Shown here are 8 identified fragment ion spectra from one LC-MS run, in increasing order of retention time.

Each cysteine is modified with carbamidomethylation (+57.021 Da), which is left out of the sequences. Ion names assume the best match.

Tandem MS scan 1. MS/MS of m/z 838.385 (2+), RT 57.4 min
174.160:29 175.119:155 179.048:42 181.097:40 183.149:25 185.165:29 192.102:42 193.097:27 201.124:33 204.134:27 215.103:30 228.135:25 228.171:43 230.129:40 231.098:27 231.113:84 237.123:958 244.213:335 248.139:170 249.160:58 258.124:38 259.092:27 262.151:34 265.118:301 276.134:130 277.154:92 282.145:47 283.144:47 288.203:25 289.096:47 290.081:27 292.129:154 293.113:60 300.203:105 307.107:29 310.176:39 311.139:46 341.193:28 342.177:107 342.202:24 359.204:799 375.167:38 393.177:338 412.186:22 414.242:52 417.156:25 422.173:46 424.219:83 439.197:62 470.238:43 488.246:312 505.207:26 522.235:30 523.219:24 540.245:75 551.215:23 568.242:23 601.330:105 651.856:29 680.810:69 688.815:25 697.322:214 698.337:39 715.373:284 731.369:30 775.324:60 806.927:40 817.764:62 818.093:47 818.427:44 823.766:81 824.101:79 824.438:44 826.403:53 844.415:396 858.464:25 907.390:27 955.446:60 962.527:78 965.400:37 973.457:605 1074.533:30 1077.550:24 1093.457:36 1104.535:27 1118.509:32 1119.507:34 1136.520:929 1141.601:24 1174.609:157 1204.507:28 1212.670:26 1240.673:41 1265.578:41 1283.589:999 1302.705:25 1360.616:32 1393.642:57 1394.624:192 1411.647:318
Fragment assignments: y1 at 175.12, y2 at 262.15, y3 at 359.20, y4 at 488.25, y5 at 601.33, y6 at 715.37, y7 at 844.42, y8 at 973.46, y9 at 1136.52, y10 at 1283.59, y11 at 1411.65, b2 at 265.12, b3 at 393.18, b4 at 540.25, y3-18 at 341.19, y3-17 at 342.18, y4-18 at 470.24, y7-18 at 826.40, y8-18 at 955.45, y9-18 at 1118.51, y10-18 at 1265.58, y11-18 at 1393.64, y11-17 at 1394.62, y11-18^2 at 697.32, b3-18 at 375.17, b4-18 at 522.24, b4-17 at 523.22, a2 at 237.12, internal NI at 228.14, internal EE-28 at 231.10, internal QF-28 at 248.14, internal EE at 259.09, internal QF at 276.13, internal FY-28 at 283.14, internal YQ at 292.13, internal YE at 293.11, internal FY at 311.14, internal YQF at 439.20, internal QFYE at 568.24, y9-18+i at 1119.51
Best match: TYQFYEENIEPSR (prob. 99%)
PTMs: none; Formula: C75H106N18O26; Calculated monoisotopic mass: 1674.7526 Da; Backbone bonds with an ion: 11 of 12; Order not shown by the fragments: T1-Y2

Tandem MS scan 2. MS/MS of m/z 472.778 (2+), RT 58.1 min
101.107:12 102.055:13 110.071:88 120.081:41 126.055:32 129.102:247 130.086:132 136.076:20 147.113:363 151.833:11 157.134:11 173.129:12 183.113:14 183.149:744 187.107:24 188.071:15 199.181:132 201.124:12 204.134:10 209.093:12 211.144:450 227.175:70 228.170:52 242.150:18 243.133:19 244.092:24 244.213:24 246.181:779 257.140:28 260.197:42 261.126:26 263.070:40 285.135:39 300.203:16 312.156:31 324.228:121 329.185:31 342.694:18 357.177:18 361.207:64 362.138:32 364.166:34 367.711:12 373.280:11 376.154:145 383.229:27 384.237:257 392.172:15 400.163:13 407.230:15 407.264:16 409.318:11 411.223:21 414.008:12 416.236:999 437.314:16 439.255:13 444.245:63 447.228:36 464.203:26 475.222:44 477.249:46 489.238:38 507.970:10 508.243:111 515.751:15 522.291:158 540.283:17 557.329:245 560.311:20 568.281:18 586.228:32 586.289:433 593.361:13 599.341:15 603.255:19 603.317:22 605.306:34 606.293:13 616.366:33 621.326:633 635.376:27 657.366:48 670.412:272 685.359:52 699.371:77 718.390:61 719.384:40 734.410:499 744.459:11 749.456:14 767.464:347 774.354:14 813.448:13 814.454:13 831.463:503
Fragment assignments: y1 at 147.11, y2 at 246.18, y3 at 361.21, y4 at 508.24, y5 at 621.33, y6 at 734.41, y6^2 at 367.71, y7 at 831.46, y7^2 at 416.24, b2 at 211.14, b3 at 324.23, b4 at 437.31, b6 at 699.37, y1-18 at 129.10, y1-17 at 130.09, y2-18 at 228.17, y4-64 at 444.25, y5-64 at 557.33, y5-18 at 603.32, y6-64 at 670.41, y7-64 at 767.46, y7-18 at 813.45, y7-64^2 at 384.24, y7-18^2 at 407.23, b6-64 at 635.38, a2 at 183.15, a4 at 409.32, internal IL-28 at 199.18, internal IL at 227.18, internal LM[+15.9949] at 261.13, internal M[+15.9949]D at 263.07, internal M[+15.9949]DV at 362.14, internal LM[+15.9949]D at 376.15, internal LM[+15.9949]DV at 475.22, internal ILM[+15.9949]D at 489.24, internal PILM[+15.9949]D at 586.29, internal PILM[+15.9949]DV at 685.36, imm(K) at 101.11, y7-18+i at 814.45
Best match: IPILM[+15.9949]DVK (prob. 99%)
PTMs: oxidation on M5; Formula: C43H77N9O12S; Calculated monoisotopic mass: 943.5412 Da; Backbone bonds with an ion: 7 of 7; Order not shown by the fragments: none

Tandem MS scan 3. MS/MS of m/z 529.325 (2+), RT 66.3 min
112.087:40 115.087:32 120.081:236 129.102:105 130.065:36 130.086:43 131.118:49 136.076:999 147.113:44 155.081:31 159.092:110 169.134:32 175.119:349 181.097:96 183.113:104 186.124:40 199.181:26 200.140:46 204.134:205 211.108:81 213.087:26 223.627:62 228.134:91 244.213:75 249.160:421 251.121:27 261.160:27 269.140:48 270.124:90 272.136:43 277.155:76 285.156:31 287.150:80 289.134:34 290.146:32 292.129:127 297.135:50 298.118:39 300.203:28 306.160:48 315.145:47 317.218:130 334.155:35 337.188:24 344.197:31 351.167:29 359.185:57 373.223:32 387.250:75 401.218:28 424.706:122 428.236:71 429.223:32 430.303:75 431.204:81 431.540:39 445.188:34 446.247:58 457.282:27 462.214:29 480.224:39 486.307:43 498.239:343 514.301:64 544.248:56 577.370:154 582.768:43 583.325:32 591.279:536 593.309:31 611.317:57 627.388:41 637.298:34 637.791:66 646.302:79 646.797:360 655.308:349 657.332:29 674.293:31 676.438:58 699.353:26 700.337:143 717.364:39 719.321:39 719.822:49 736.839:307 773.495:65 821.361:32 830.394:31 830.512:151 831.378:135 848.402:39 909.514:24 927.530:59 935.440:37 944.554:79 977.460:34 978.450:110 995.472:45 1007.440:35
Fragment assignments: y1 at 147.11, y2 at 204.13, y3 at 317.22, y4 at 430.30, y5 at 577.37, y6 at 676.44, y7 at 773.50, y7^2 at 387.25, y8 at 830.51, y9 at 944.55, b2 at 228.13, b3 at 285.16, y1-18 at 129.10, y1-17 at 130.09, y2-18 at 186.12, y9-17 at 927.53, b2-17 at 211.11, b6-17 at 611.32, a2 at 200.14, imm(F) at 120.08
Best match: LNGPVFIIGK (prob. 99%)
PTMs: none; Formula: C51H84N12O12; Calculated monoisotopic mass: 1056.6332 Da; Backbone bonds with an ion: 9 of 9; Order not shown by the fragments: none
Further peaks fit a co-eluting peptide: IYQWFMGVDRDR (3+), giving y1 at 175.12, b2 at 277.16, y2 at 290.15, y3 at 446.25, y6 at 717.36, y7 at 848.40, y8 at 995.47

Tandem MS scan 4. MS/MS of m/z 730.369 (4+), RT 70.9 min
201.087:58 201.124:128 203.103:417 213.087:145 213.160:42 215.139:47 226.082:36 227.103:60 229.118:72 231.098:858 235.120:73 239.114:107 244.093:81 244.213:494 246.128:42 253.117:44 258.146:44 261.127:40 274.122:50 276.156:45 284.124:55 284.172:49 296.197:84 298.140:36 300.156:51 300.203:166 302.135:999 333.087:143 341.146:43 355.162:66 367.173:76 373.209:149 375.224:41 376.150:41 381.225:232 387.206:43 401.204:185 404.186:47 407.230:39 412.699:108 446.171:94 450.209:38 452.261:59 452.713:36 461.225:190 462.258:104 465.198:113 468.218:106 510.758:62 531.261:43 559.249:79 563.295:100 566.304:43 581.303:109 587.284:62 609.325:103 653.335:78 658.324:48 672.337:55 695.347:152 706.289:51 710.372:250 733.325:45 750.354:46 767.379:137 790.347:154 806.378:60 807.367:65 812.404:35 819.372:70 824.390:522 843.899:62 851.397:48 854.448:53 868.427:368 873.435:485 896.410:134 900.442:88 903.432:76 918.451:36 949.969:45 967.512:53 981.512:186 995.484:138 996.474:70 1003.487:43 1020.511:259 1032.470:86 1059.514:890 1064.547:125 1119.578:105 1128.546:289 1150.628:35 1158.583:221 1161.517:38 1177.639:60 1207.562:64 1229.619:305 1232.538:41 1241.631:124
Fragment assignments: y2 at 284.17, y3 at 381.23, y4 at 452.26, y5 at 566.30, y6 at 653.34, y7 at 767.38, y8 at 868.43, y9 at 981.51, y10 at 1128.55, y11 at 1241.63, y15^2 at 843.90, y16^2 at 900.44, y17^2 at 949.97, b2 at 239.11, b3 at 367.17, b4 at 468.22, b5 at 581.30, b6 at 695.35, b7 at 824.39, b7^2 at 412.70, b8^2 at 461.23, b9 at 1020.51, b9^2 at 510.76, b10 at 1119.58, y7-17 at 750.35, y8-17 at 851.40, y10-64 at 1064.55, y11-64 at 1177.64, b4-18 at 450.21, b5-18 at 563.30, b7-18 at 806.38, b7-17 at 807.37, b7-17^2 at 404.19, b8-18 at 903.43, b8-17^2 at 452.71, b9-17 at 1003.49, internal PVV at 296.20, internal GDC at 333.09, internal NEP at 341.15, internal CLI at 387.21, internal LGDC at 446.17
Best match: THQTINEPVVLGDCLIM[+15.9949]ITNSNAPHK (prob. 99%)
PTMs: oxidation on M17; Formula: C124H204N36O41S2; Calculated monoisotopic mass: 2917.4426 Da; Backbone bonds with an ion: 20 of 25; Order not shown by the fragments: T1-H2, G12-L15, H25-K26

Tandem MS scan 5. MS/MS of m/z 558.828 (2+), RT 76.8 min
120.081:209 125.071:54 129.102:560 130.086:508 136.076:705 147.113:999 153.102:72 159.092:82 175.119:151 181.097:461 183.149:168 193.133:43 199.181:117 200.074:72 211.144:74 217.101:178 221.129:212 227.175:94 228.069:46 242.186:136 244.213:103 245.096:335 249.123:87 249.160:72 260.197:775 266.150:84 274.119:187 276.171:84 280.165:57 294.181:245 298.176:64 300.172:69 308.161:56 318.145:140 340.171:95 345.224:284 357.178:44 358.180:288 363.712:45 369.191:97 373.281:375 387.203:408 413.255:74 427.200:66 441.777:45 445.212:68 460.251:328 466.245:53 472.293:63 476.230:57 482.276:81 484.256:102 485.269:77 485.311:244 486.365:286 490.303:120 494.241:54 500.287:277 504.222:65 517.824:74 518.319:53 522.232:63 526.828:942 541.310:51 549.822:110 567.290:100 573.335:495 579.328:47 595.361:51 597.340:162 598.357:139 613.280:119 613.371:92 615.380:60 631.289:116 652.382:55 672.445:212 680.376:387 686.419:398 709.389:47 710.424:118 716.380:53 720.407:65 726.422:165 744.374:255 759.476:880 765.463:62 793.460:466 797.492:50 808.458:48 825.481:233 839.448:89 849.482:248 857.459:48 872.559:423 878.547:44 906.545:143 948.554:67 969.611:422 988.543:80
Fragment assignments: y1 at 147.11, y2 at 260.20, y3 at 373.28, y4 at 486.37, y5 at 672.45, y6 at 759.48, y7 at 872.56, y8 at 969.61, y8^2 at 485.31, b2 at 245.10, b3 at 358.18, b4 at 445.21, b5 at 631.29, b6 at 744.37, b7 at 857.46, y1-18 at 129.10, y1-17 at 130.09, y2-18 at 242.19, b2-64 at 181.10, b3-64 at 294.18, b3-18 at 340.17, b4-18 at 427.20, b5-64 at 567.29, b5-18 at 613.28, b6-64 at 680.38, b7-64 at 793.46, b7-18 at 839.45, b8-64 at 906.55, a2 at 217.10, a6 at 716.38, prec-64^2 at 526.83, prec-18^2 at 549.82, internal PLS-18 at 280.17, internal PLS at 298.18, internal LSW-18 at 369.19, internal LSW at 387.20, internal WII at 413.26, internal PLSW at 484.26, internal LSWI at 500.29, internal PLSWI at 597.34, internal PLSWII at 710.42, imm(W) at 159.09
Best match: M[+15.9949]PLSWIILK (prob. 99%)
PTMs: oxidation on M1; Formula: C54H89N11O12S; Calculated monoisotopic mass: 1115.6413 Da; Backbone bonds with an ion: 8 of 8; Order not shown by the fragments: none

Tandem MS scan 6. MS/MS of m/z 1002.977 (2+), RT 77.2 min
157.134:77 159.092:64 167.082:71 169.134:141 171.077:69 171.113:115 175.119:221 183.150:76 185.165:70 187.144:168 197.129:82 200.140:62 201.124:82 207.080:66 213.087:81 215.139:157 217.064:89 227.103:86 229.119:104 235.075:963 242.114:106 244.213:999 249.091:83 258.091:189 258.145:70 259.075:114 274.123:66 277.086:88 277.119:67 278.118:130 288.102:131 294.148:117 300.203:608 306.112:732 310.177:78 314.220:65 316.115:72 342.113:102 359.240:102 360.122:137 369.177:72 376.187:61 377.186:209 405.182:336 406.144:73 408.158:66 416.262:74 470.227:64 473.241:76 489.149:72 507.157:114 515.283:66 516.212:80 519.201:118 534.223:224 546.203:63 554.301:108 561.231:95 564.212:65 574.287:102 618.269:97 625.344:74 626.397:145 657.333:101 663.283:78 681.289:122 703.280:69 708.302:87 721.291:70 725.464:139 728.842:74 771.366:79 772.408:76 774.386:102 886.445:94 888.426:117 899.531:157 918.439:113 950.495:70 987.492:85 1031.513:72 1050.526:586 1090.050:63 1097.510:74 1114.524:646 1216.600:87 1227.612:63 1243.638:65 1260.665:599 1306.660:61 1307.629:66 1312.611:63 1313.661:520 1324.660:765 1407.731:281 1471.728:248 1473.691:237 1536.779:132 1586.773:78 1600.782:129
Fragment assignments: y2 at 294.15, y4 at 554.30, y6 at 774.39, y7 at 888.43, y9 at 1114.52, y10 at 1227.61, y11 at 1324.66, y12 at 1471.73, y13 at 1600.78, b2 at 235.08, b3 at 306.11, b4 at 405.18, b5 at 534.22, b6 at 681.29, y2-17 at 277.12, y9-64 at 1050.53, y11-64 at 1260.67, y11-18 at 1306.66, y11-17 at 1307.63, y12-64 at 1407.73, y13-64 at 1536.78, b2-64 at 171.08, b2-18 at 217.06, b3-64 at 242.11, b3-18 at 288.10, b5-64 at 470.23, b5-18 at 516.21, b6-18 at 663.28, a2 at 207.08, a3 at 278.12, a4 at 377.19, internal SAV at 258.15, internal VEF at 376.19, internal VEFP at 473.24, internal PENGY at 561.23, internal PENGYF at 708.30
Best match: M[+15.9949]SAVEFPLPENGYFLM[+15.9949]K (prob. 99%)
PTMs: oxidation on M1 and oxidation on M16; Formula: C92H137N19O27S2; Calculated monoisotopic mass: 2003.9373 Da; Backbone bonds with an ion: 11 of 16; Order not shown by the fragments: M1-S2, P9-E10, G12-Y13, F14-L15, M16-K17

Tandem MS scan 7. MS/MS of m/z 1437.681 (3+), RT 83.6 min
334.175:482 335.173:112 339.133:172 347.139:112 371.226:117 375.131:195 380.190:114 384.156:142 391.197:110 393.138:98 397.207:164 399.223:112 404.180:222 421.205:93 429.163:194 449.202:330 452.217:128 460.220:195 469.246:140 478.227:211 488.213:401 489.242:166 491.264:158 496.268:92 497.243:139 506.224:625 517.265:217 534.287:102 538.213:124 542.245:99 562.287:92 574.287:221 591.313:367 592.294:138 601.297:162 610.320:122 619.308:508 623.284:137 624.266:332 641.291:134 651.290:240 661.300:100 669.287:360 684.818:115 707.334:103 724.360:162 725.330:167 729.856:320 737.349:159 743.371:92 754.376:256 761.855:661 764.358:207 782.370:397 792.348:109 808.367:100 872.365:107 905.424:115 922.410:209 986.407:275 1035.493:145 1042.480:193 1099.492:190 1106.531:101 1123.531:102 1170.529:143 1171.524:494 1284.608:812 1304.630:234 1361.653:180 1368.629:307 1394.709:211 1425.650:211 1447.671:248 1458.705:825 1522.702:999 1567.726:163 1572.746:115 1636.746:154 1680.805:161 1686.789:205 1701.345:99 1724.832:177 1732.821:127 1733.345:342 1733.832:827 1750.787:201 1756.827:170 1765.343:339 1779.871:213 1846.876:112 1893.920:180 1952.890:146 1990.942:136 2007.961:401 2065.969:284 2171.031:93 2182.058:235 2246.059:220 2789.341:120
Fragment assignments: y4 at 491.26, y6 at 725.33, y7 at 872.37, y8 at 986.41, y9 at 1099.49, y10 at 1170.53, y12 at 1368.63, y12^2 at 684.82, y13 at 1425.65, y14 at 1522.70, y14^2 at 761.86, y15 at 1636.75, y16 at 1750.79, y21 at 2246.06, y21^2 at 1123.53, y32^2 at 1765.34, y33^2 at 1846.88, b3 at 334.18, b4 at 391.20, b5 at 506.22, b6 at 619.31, b7 at 782.37, b15 at 1686.79, b17 at 1952.89, b18 at 2065.97, b25 at 2789.34, y7-64 at 808.37, y8-64 at 922.41, y9-64 at 1035.49, y10-64 at 1106.53, y12-64 at 1304.63, y13-64 at 1361.65, y14-64 at 1458.71, y14-64^2 at 729.86, y15-64 at 1572.75, y21-64 at 2182.06, y32-17^2 at 1756.83, b5-18 at 488.21, b6-18 at 601.30, b7-18 at 764.36, a5 at 478.23, a6 at 591.31, a7 at 754.38, internal IHE at 380.19, internal ELPG at 397.21, internal IGDL at 399.22, internal PDTD at 429.16, internal YIGD at 449.20, internal PDTDL at 542.25, internal PGELVN at 610.32
Best match: GYIGDLYPDTDLSYIHELPGELVNNPGPTALNM[+15.9949]SM[+15.9949]CALK (prob. 99%)
PTMs: oxidation on M33 and oxidation on M35; Formula: C189H292N46O63S3; Calculated monoisotopic mass: 4310.0221 Da; Backbone bonds with an ion: 19 of 38; Order not shown by the fragments: G1-I3, P8-I15, H16-E17, P19-V23, P28-T29, S34-M35, C36-K39

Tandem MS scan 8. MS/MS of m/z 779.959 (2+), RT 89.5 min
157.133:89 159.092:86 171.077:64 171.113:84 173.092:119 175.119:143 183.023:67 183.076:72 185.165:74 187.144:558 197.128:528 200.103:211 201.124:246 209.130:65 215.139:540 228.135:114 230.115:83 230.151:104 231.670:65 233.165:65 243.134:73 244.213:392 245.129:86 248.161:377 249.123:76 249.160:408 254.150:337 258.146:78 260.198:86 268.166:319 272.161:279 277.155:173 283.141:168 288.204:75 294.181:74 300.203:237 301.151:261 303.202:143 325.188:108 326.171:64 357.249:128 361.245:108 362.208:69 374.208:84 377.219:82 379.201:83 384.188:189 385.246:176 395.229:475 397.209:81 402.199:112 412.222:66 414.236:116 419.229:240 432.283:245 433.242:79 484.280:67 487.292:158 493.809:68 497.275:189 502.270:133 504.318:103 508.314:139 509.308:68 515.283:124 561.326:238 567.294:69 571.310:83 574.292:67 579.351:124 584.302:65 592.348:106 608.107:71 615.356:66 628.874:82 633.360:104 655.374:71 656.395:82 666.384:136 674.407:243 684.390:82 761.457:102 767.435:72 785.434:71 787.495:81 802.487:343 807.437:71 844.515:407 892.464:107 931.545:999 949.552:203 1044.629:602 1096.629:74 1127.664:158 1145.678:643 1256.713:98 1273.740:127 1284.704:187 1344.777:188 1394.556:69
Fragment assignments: y2 at 248.16, y3 at 361.25, y4 at 432.28, y5 at 561.33, y6 at 674.41, y7 at 787.50, y8 at 844.52, y9 at 931.55, y10 at 1044.63, y11 at 1145.68, y12 at 1273.74, y13 at 1344.78, b2 at 215.14, b4 at 414.24, b5 at 515.28, y2-18 at 230.15, y6-18 at 656.40, y7-18^2 at 385.25, y11-18 at 1127.66, y12-17 at 1256.71, b2-18 at 197.13, b3-18 at 268.17, b4-17 at 397.21, b5-18 at 497.28, a2 at 187.14, a5 at 487.29, internal GL at 171.11, internal TA at 173.09, internal AQ at 200.10, internal LS at 201.12, internal QT at 230.12, internal IE at 243.13, internal LSG at 258.15, internal TAQ-18 at 283.14, internal TAQ at 301.15, internal TAQT at 402.20
Best match: ITAQTLSGLIEALTK (prob. 99%)
PTMs: none; Formula: C69H123N17O23; Calculated monoisotopic mass: 1557.8978 Da; Backbone bonds with an ion: 12 of 14; Order not shown by the fragments: I1-T2, T14-K15
Further peaks fit a co-eluting peptide: YLSTFFPINAIFK (2+), giving b2 at 277.16, y2 at 294.18, y5 at 592.35, y7 at 802.49, y8 at 949.55, y11 at 1284.70

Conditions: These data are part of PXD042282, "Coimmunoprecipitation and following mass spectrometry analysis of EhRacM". The sample material stems from Entamoeba histolytica HM-1:IMSS. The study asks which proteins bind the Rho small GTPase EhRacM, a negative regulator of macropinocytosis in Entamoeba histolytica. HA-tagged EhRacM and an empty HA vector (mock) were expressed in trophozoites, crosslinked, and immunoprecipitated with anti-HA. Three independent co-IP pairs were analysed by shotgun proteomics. The digest was prepared with trypsin. Analysis was carried out on Orbitrap Fusion Lumos.